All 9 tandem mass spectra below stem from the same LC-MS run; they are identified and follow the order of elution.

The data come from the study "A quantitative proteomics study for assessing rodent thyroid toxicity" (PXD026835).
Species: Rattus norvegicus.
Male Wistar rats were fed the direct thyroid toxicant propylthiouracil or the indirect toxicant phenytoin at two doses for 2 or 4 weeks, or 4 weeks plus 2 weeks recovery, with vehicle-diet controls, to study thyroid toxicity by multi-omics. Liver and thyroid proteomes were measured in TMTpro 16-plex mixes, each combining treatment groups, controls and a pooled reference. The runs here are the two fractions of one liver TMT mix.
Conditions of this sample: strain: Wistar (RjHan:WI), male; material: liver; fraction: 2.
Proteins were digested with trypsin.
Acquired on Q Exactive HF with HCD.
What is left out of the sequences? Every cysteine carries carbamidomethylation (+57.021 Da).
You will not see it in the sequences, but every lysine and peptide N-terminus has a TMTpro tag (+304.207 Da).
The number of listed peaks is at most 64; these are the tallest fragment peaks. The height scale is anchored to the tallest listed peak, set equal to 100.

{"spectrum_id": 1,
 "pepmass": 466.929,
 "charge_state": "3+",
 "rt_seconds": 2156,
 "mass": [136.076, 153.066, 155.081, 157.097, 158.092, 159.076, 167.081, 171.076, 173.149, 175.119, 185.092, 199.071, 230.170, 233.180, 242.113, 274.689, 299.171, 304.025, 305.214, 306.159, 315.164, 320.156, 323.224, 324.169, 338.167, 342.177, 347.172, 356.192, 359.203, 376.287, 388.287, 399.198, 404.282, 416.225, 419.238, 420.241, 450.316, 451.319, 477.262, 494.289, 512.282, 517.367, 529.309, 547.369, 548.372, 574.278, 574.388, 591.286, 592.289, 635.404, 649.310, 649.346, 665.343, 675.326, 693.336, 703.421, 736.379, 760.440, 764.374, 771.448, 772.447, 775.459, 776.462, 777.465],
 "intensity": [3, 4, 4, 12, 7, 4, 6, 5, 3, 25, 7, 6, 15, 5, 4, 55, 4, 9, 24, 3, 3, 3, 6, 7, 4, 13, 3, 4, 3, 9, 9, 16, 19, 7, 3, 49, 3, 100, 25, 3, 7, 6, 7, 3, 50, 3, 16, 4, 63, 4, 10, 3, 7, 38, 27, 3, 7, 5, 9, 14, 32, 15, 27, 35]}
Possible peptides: {"N[+0.9840]GDTASPK": "99%"}
Marked peaks: 157.097 (internal SP-CO) | 159.076 (internal AS) | 167.081 (internal SP-H2O) | 185.092 (internal SP) | 274.689 (y2^2+) | 305.214 (whole tag) | 420.241 (b1) | 451.319 (y1) | 477.262 (b2) | 548.372 (y2) | 574.278 (b3-H2O) | 592.289 (b3) | 635.404 (y3) | 665.343 (a4) | 675.326 (b4-H2O) | 693.336 (b4) | 736.379 (a5) | 764.374 (b5)

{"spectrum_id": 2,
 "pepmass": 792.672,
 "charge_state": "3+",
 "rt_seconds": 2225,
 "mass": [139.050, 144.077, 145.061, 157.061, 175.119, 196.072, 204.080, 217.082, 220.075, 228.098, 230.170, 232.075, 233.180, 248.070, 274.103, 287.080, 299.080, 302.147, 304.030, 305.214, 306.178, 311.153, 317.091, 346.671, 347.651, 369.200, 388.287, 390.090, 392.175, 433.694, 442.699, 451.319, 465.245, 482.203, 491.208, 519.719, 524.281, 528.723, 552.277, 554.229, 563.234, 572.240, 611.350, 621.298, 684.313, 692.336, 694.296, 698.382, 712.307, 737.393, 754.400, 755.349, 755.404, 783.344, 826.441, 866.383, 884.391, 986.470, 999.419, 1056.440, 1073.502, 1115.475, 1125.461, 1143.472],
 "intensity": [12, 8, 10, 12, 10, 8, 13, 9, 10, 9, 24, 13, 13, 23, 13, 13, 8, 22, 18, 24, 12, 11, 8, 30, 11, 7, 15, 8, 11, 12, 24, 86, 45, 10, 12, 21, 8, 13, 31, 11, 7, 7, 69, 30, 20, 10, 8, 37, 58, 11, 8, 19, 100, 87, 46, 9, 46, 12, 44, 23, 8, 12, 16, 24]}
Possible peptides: {"CSCATDGSCSCAGSCK": "99%"}
Marked peaks: 145.061 (internal GS) | 204.080 (internal CA-CO) | 217.082 (internal TD) | 220.075 (internal SC-CO) | 232.075 (internal CA) | 248.070 (internal SC) | 274.103 (internal TDG) | 305.214 (whole tag) | 306.178 (y2^2+) | 369.200 (y4-H2O^2+) | 451.319 (y1) | 465.245 (b1) | 524.281 (a2) | 552.277 (b2) | 611.350 (y2) | 684.313 (a3) | 694.296 (b3-H2O) | 698.382 (y3) | 712.307 (b3) | 737.393 (y4-H2O) | 755.349 (a4) | 755.404 (y4) | 783.344 (b4) | 826.441 (y5) | 866.383 (b5-H2O) | 884.391 (b5) | 986.470 (y6) | 999.419 (b6) | 1056.440 (b7) | 1073.502 (y7) | 1115.475 (a8) | 1125.461 (b8-H2O) | 1143.472 (b8)

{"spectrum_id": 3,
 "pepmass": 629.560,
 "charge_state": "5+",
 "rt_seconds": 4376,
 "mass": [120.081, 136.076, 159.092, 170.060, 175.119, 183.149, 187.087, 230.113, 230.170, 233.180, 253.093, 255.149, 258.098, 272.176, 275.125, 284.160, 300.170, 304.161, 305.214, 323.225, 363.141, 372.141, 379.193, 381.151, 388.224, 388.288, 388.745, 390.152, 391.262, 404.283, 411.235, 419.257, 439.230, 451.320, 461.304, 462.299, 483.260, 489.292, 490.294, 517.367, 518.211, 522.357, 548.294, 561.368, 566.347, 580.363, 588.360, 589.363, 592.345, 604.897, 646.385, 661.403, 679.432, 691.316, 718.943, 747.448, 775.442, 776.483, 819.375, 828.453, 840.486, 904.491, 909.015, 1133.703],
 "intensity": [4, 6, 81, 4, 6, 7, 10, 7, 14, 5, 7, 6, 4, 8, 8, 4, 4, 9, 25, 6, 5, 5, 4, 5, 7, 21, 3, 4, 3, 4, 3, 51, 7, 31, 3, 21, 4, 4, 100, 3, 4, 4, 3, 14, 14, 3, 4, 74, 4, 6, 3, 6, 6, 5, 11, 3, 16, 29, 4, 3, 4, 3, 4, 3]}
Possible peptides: {"NAVWLSTIHHDQPMKPLDK at M+1": "99%"}
Marked peaks: 159.092 (imm W) | 253.093 (internal HD) | 272.176 (internal WL-CO) | 275.125 (internal HH) | 300.170 (internal WL) | 305.214 (whole tag) | 381.151 (internal HDQ) | 388.745 (y4^2+) | 390.152 (internal HHD) | 391.262 (a1) | 419.257 (b1) | 439.230 (internal STIH) | 451.320 (y1) | 462.299 (a2) | 490.294 (b2) | 518.211 (internal HHDQ) | 561.368 (a3) | 566.347 (y2) | 589.363 (b3) | 604.897 (y5^2+) | 661.403 (internal PMK) | 679.432 (y3) | 718.943 (y7^2+) | 747.448 (a4) | 775.442 (b4) | 776.483 (y4) | 840.486 (y9^2+) | 909.015 (y10^2+)

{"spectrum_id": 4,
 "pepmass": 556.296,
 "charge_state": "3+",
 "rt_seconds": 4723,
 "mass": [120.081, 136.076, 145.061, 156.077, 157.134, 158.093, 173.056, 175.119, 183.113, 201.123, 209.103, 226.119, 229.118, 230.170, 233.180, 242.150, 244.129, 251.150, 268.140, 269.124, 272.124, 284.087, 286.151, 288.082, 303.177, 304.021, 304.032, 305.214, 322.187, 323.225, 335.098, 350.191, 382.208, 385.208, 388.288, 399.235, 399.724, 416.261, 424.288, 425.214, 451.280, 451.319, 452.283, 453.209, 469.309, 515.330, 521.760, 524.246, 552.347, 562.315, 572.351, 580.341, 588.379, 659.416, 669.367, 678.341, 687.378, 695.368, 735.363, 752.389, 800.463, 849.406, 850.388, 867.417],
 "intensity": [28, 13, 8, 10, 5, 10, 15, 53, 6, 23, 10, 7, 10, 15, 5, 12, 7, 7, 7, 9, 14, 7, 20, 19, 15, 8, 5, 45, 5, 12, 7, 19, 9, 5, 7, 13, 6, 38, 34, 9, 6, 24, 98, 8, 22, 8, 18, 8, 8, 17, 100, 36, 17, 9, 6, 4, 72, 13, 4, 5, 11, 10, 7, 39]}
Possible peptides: {"FQN[+0.9840]GDIDGVLQR": "99%"}
Marked peaks: 120.081 (imm F) | 145.061 (internal N[+0.9840]G-CO) | 158.093 (y1-NH3) | 173.056 (internal N[+0.9840]G) | 175.119 (y1) | 201.123 (internal DI-CO) | 229.118 (internal DI) | 242.150 (internal LQ) | 272.124 (internal DGV) | 286.151 (y2-NH3) | 288.082 (internal N[+0.9840]GD) | 303.177 (y2) | 305.214 (whole tag) | 385.208 (internal IDGV) | 399.235 (y3-NH3) | 416.261 (y3) | 424.288 (a1) | 452.283 (b1) | 515.330 (y4) | 552.347 (a2) | 572.351 (y5) | 580.341 (b2) | 669.367 (y6-H2O) | 678.341 (b3-NH3) | 687.378 (y6) | 695.368 (b3) | 735.363 (b4-NH3) | 752.389 (b4) | 800.463 (y7) | 849.406 (b5-H2O) | 850.388 (b5-NH3) | 867.417 (b5)

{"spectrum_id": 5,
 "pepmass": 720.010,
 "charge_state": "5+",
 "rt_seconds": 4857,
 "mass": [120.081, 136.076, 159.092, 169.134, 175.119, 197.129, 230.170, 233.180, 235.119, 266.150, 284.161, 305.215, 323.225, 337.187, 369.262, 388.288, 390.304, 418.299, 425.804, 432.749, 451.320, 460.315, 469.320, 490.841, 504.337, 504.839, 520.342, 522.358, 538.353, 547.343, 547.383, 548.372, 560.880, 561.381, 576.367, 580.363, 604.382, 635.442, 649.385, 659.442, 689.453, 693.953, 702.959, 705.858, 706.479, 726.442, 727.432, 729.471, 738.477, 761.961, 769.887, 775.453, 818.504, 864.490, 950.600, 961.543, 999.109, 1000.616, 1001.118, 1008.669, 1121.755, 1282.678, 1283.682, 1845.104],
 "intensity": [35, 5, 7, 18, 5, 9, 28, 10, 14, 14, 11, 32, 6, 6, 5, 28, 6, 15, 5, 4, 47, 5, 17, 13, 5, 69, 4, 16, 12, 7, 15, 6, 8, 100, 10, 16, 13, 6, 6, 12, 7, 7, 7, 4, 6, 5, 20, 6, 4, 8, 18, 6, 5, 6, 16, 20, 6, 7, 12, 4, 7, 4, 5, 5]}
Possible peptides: {"KLSAIPVSAFCDSESKPHFEK at M+2": "99%"}
Marked peaks: 120.081 (imm F) | 169.134 (internal PV-CO) | 197.129 (internal PV) | 235.119 (internal PH) | 266.150 (internal PVS-H2O) | 284.161 (internal PVS) | 305.215 (whole tag) | 369.262 (b1^2+) | 425.804 (b2^2+) | 432.749 (y4^2+) | 451.320 (y1) | 460.315 (b3-H2O^2+) | 469.320 (b3^2+) | 504.839 (b4^2+) | 520.342 (internal SK) | 561.381 (b5^2+) | 580.363 (y2) | 649.385 (internal ESK) | 659.442 (b7^2+) | 693.953 (b8-H2O^2+) | 702.959 (b8^2+) | 727.432 (y3) | 729.471 (b9-H2O^2+) | 738.477 (b9^2+) | 864.490 (y4) | 961.543 (y5) | 1008.669 (b4) | 1121.755 (b5)

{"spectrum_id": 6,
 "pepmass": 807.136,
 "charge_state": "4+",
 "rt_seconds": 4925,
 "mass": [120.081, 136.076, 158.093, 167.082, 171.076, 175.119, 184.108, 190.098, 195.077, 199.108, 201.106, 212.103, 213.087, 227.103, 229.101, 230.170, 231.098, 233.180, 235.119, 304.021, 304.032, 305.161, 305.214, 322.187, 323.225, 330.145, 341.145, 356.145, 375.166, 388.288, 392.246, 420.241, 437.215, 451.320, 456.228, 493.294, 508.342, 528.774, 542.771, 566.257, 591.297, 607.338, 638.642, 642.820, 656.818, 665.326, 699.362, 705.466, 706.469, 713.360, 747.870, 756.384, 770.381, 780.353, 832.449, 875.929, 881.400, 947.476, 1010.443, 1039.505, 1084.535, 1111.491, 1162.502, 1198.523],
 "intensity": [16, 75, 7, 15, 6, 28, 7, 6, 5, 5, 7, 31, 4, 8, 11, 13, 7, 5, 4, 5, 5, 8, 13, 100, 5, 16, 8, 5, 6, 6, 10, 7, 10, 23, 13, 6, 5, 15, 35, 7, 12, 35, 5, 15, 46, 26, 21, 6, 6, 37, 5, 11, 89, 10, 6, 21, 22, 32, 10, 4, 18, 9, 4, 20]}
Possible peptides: {"STNPQDHPMINPNYLSTETDVEDFR at M+1": "99%"}
Marked peaks: 120.081 (imm F) | 136.076 (imm Y) | 158.093 (y1-NH3) | 175.119 (y1) | 184.108 (internal NP-CO) | 201.106 (internal PM-CO) | 212.103 (internal NP) | 213.087 (internal TE-H2O) | 229.101 (internal PM) | 231.098 (internal TE) | 235.119 (internal HP) | 305.161 (y2-NH3) | 305.214 (whole tag) | 322.187 (y2) | 341.145 (internal PQD) | 375.166 (internal PNY) | 392.246 (b1) | 437.215 (y3) | 456.228 (internal PMIN) | 493.294 (b2) | 542.771 (b7^2+) | 566.257 (y4) | 591.297 (b8^2+) | 607.338 (b3) | 656.818 (b9^2+) | 665.326 (y5) | 713.360 (b10^2+) | 770.381 (b11^2+) | 780.353 (y6) | 832.449 (b5) | 875.929 (b13^2+) | 881.400 (y7) | 947.476 (b6) | 1010.443 (y8) | 1084.535 (b7) | 1111.491 (y9) | 1198.523 (y10)

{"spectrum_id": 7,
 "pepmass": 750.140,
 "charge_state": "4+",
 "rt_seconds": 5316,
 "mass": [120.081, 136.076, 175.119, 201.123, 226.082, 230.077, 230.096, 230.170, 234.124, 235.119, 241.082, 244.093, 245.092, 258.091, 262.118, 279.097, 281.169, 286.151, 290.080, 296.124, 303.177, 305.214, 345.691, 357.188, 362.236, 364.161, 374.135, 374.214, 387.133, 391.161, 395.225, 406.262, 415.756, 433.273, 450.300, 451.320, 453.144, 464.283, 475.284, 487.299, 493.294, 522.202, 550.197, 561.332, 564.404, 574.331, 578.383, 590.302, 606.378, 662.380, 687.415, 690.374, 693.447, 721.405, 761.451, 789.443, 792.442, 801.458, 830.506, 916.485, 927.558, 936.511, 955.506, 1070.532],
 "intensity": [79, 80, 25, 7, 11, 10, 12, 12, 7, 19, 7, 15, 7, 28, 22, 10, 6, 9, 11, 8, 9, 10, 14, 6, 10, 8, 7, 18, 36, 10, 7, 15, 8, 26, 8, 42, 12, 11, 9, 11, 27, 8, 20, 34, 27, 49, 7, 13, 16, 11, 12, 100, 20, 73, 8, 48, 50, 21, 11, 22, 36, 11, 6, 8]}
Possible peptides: {"GAQEVFNELPCEYVEPHELK at M+1": "99%"}
Marked peaks: 120.081 (imm F) | 136.076 (imm Y) | 226.082 (internal NE-H2O) | 230.096 (internal PC-CO) | 234.124 (internal FN-CO) | 235.119 (internal PH) | 244.093 (internal NE) | 258.091 (internal PC) | 262.118 (internal FN) | 290.080 (internal CE) | 305.214 (whole tag) | 362.236 (b1) | 364.161 (internal EPH) | 387.133 (internal PCE) | 391.161 (internal FNE) | 415.756 (y4^2+) | 433.273 (b2) | 451.320 (y1) | 453.144 (internal CEY) | 464.283 (y5^2+) | 550.197 (internal PCEY) | 561.332 (b3) | 564.404 (y2) | 662.380 (a4) | 690.374 (b4) | 693.447 (y3) | 761.451 (a5) | 789.443 (b5) | 830.506 (y4) | 927.558 (y5) | 936.511 (b6)

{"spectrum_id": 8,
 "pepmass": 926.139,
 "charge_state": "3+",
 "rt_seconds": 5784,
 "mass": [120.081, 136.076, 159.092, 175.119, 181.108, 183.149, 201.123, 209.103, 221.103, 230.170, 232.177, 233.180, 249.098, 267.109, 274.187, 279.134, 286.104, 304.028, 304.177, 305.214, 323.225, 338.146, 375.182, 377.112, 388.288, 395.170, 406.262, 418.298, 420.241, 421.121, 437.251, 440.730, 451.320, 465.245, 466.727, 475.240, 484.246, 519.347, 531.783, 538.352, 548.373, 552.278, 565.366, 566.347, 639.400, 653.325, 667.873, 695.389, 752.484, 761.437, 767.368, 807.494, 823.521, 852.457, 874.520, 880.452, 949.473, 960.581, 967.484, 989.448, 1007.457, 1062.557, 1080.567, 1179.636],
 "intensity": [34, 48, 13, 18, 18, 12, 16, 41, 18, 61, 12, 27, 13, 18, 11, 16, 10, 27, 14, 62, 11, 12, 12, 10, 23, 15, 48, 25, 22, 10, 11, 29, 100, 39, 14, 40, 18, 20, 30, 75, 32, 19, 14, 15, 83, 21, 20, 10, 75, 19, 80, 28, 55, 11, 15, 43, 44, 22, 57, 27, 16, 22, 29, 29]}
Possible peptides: {"CSTNLSLVTDCMEHALTSK at M+1": "99%"}
Marked peaks: 181.108 (internal HA-CO) | 201.123 (internal LS) | 209.103 (internal HA) | 249.098 (internal EH-H2O) | 267.109 (internal EH) | 305.214 (whole tag) | 338.146 (internal EHA) | 377.112 (internal TDC) | 421.121 (internal CME) | 437.251 (a1) | 451.320 (y1) | 465.245 (b1) | 538.352 (y2) | 552.278 (b2) | 639.400 (y3) | 653.325 (b3) | 752.484 (y4) | 767.368 (b4) | 823.521 (y5) | 852.457 (a5) | 880.452 (b5) | 949.473 (b6-H2O) | 960.581 (y6) | 967.484 (b6) | 1062.557 (b7-H2O) | 1080.567 (b7) | 1179.636 (b8)

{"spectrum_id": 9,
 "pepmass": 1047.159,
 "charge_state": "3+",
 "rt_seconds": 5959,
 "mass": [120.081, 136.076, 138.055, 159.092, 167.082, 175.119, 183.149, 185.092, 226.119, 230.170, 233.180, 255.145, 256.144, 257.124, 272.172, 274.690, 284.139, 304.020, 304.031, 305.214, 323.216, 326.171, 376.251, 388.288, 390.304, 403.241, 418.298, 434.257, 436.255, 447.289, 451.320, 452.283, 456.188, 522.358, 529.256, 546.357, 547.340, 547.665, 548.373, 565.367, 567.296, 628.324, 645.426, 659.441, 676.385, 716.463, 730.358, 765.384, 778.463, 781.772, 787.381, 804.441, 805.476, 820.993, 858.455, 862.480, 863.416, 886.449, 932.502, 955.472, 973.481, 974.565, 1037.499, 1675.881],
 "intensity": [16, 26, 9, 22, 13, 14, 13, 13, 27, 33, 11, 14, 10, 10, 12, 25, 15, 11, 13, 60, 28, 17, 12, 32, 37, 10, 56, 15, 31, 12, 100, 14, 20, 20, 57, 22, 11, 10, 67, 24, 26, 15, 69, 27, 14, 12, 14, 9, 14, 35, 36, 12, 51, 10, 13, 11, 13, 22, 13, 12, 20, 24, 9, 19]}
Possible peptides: {"MMYGVSPWGDAPIDFENSAHVPCPR at M+2": "99%"}
Marked peaks: 120.081 (imm F) | 136.076 (imm Y) | 159.092 (imm W) | 175.119 (y1) | 255.145 (y2-NH3) | 272.172 (y2) | 305.214 (whole tag) | 326.171 (internal PID) | 436.255 (b1) | 456.188 (internal PWGD) | 529.256 (y4) | 567.296 (b2) | 628.324 (y5) | 730.358 (b3) | 765.384 (y6) | 787.381 (b4) | 858.455 (a5) | 886.449 (b5) | 955.472 (b6-H2O) | 973.481 (b6) | 1037.499 (y9)